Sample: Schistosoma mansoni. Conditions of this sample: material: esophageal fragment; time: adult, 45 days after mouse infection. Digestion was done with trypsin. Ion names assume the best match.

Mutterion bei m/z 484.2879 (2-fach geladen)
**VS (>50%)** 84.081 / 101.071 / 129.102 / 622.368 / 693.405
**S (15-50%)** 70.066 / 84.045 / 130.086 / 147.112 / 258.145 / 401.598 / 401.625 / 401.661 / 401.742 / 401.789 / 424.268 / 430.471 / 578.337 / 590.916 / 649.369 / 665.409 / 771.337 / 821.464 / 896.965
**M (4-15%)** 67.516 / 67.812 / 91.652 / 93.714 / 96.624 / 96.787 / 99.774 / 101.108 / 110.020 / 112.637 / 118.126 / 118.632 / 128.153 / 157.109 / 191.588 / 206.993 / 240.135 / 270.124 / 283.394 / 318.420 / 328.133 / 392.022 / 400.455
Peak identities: y1 +K = 147.112 | b4 = 424.268 | b6 +PT = 622.368 | b7 +A = 693.405 | b8 +Q = 821.464 | y1-H2O = 129.102 | y1-NH3 = 130.086 | y2-NH3 = 258.145 | a7 = 665.409 | Imm-P = 70.066 | Imm-Q-NH3 = 84.045 | Imm-K-NH3 = 84.081 | Imm-Q = 101.071 | Imm-K = 101.108
Leading candidate: RPVAPTAQK (high, 98%)
Backbone bonds with an ion: 4 of 8
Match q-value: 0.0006
From protein: Protein transport protein Sec61 subunit beta (G4VG47)
Protein positions: 35-43
Taxon: Schistosoma mansoni
Precursor neutral mass: 966.561 Da